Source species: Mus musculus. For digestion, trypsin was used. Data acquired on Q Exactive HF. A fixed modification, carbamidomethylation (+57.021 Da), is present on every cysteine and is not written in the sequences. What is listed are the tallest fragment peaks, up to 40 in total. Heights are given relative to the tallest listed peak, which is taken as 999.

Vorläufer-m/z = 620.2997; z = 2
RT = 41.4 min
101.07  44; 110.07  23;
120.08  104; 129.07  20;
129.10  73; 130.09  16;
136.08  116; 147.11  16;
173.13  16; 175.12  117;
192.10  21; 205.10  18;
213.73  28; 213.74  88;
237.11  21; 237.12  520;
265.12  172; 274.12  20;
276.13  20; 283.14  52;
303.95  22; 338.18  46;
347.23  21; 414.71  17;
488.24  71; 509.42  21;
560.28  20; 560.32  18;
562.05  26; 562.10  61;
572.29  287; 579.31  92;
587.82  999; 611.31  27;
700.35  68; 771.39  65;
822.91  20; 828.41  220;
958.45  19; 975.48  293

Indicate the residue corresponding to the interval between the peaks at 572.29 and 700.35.
Here the gap is 128.06, a match for glutamine (Q) with its residue mass of 128.06.

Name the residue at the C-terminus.
Residue: arginine (R).

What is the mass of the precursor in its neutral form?
(m/z − 1.00728) × 2 = 1238.585 Da.

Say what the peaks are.
ion	m/z
y1	175.12
y2	338.18
y4	572.29
y5	700.35
y6	771.39
y7	828.41
y7^2+	414.71
y8	975.48
y8^2+	488.24
b2	265.12
y8-NH3	958.45
a2	237.12
GA internal	129.07
FG internal	205.10
FGA internal	276.13
Q immonium	101.07
H immonium	110.07
F immonium	120.08
Y immonium	136.08

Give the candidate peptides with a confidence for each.
#1 TYFGAQPHYR (99%)

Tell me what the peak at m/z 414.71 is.
The annotation at m/z 414.71 is y7^2+, which stands for the last 7 residues (GAQPHYR), charge 2+.